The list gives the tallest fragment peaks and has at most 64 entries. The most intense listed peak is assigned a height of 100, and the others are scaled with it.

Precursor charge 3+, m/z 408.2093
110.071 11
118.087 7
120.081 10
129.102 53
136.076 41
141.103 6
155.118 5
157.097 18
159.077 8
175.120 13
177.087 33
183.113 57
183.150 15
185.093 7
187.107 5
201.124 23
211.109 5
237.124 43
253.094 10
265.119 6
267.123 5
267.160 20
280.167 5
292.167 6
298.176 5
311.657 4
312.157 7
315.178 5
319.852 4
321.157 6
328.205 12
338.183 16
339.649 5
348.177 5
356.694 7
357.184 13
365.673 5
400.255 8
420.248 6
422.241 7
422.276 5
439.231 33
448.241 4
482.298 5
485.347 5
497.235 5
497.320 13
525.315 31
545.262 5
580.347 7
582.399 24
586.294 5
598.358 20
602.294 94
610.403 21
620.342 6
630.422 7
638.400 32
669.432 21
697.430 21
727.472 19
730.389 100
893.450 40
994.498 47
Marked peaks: 175.12 (y1), 338.18 (y2), 439.23 (y3), 602.29 (y4), 730.39 (y5), 893.45 (y6), 994.50 (y7), 321.16 (y2-17), 356.69 (y5-18^2), 357.18 (y5-17^2), 211.11 (b2-18), 312.16 (b3-18), 201.12 (a2), 237.12 (int TY-28), 265.12 (int TY), 292.17 (int YK), 136.08 (imm. Y)
Best candidate: EVTYKYTYR [very strong]
Molecular formula: C57H83N13O17 | Theoretical neutral mass: 1221.6030 Da | Precursor mass error: +2.5 ppm | Share of listed intensity explained: 46% | Bond coverage: 7 of 8 | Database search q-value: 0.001 | From protein: NGFI-A-binding protein 1 (NAB1, Q13506) | Residues: 307-315 | Taxon: Homo sapiens

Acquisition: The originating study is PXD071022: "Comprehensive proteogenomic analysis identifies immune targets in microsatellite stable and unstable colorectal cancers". The sample was sourced from Homo sapiens. Sample details: material: primary tumor tissue (colon); clinical group: colorectal adenocarcinoma; extract: HLA class I peptides (W6/32 immunoprecipitation). Data were acquired on peptides that had not been treated with a protease. Spectra were acquired on Orbitrap Ascend.